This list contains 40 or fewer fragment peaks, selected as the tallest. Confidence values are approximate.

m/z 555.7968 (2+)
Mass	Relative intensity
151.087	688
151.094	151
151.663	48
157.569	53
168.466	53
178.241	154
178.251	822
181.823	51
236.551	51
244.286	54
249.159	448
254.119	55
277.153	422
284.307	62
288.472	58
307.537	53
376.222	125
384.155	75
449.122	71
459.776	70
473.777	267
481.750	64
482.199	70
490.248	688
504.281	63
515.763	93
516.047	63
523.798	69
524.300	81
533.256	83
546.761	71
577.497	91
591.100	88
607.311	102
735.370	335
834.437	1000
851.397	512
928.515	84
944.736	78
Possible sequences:
1. LYVQM(+15.99)AKEL	80%
2. IYVQEM(+15.99)AKL	5%
3. other	15%
Measured neutral mass: 1109.579 Da
Annotation under the best match:
| m/z | ion |
|---|---|
| 249.159 | a2 |
| 277.153 | b2 |
| 376.222 | b3 |
| 490.248 | b8^2 |
| 504.281 | b4 |
| 523.798 | p-64^2 |
| 524.300 | p-64^2 iso1 |
| 607.311 | y5 |
| 735.370 | y6 |
| 834.437 | y7 |

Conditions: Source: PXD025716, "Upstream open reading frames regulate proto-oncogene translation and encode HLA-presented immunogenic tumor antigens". Sample species: Homo sapiens. These are peptides measured without any protease digest. MS2 fragmentation method: CID.